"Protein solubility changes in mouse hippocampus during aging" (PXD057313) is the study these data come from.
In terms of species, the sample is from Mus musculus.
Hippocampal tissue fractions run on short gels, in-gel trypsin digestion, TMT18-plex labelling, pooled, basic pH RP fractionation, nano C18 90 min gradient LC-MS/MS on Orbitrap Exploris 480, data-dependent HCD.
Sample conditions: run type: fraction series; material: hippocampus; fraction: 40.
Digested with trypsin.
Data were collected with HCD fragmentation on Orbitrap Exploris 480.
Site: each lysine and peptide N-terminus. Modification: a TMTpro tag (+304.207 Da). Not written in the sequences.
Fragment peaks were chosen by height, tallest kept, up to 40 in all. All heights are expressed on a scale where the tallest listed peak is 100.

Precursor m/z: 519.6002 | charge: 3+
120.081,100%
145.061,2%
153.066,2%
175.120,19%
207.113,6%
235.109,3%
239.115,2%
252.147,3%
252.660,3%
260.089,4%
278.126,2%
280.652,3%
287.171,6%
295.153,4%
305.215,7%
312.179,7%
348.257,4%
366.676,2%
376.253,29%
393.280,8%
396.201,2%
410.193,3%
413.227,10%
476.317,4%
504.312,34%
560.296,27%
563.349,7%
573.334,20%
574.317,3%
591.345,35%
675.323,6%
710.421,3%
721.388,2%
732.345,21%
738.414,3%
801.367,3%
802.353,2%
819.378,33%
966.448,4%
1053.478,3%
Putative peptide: AQSFSGDFTHR
Certainty: 0.99
Runners-up: nothing close
Modifications: only the fixed ones
Error: +5.4 ppm
Share of listed intensity explained: 94%
Bond coverage: 10 of 10
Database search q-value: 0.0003
Taxon: Mus musculus
Residues whose order the peaks leave open: none
Annotated peaks: 120.08 imm. F, 145.06 int(SG), 175.12 y1, 207.11 int(SF-CO), 235.11 int(SF), 239.12 int(TH), 260.09 int(SGD), 280.65 y4^2+, 295.15 y2-NH3, 305.22 tag ion, 312.18 y2, 348.26 a1, 366.68 y6^2+, 376.25 b1, 396.20 y3-NH3, 410.19 y7^2+, 413.23 y3, 476.32 a2, 504.31 b2, 560.30 y4, 563.35 a3, 573.33 b3-H2O, 574.32 b3-NH3, 591.35 b3, 675.32 y5, 710.42 a4, 721.39 b4-NH3, 732.35 y6, 738.41 b4, 801.37 y7-H2O, 802.35 y7-NH3, 819.38 y7, 966.45 y8, 1053.48 y9